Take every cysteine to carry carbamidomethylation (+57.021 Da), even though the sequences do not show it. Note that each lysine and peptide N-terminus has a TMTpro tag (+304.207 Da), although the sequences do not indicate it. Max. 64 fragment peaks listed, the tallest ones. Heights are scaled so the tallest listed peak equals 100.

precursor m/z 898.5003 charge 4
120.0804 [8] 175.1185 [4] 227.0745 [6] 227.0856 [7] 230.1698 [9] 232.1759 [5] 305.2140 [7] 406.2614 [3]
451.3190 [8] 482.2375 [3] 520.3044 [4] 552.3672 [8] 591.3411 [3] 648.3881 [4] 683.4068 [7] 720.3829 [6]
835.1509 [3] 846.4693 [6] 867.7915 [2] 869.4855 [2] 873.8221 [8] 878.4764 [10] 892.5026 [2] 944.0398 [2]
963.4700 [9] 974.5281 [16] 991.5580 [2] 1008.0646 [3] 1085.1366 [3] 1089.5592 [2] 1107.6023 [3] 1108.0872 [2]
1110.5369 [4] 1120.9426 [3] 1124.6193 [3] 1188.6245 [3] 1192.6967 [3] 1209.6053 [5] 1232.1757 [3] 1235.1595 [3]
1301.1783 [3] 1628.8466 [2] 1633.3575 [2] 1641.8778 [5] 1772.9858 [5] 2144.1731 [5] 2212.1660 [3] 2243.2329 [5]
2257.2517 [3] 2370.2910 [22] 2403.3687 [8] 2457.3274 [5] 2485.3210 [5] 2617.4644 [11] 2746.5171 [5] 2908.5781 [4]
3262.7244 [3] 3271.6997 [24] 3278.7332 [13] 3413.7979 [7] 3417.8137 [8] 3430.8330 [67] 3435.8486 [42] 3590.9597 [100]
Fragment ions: 451.3190 [y1 +K], 552.3672 [y2 +T], 683.4068 [y3 +M], 846.4693 [y4 +Y], 974.5281 [y6 +GA], 1089.5592 [y7 +D], 1188.6245 [y8 +V], 406.2614 [b1 +T], 520.3044 [b2 +N], 591.3411 [b3 +A], 720.3829 [b4 +E], 963.4700 [b6 +NE], 1110.5369 [b7 +F], 1209.6053 [b8 +V], 2403.3687 [b13], 2617.4644 [b15 +VD], 2908.5781 [b18 +GAY], 3590.9597 [prec], 120.0804 [imm(F)], 305.2140 [intact tag]
Match: TNAENEFVTIKKDVDGAYMTK [high, 99%]
Molecular formula: C135[13C]28H264N30[15N]8O48S
Monoisotopic mass: 3589.9808 Da
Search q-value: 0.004
From protein: Keratin, type II cytoskeletal 1 (KRT1, P04264)
Position in protein: 278-298
Precursor neutral mass: 3589.972 Da
Residues whose order the peaks leave open: N5-E6, T9-D13, G16-A17

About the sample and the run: The sample was prepared from Rattus norvegicus. Sample details: material: primary neurons. Peptides were produced with trypsin as the protease. These spectra were measured on Orbitrap Exploris 480. Fragment m/z values are singly charged equivalents where a charge could be assigned, and as recorded otherwise.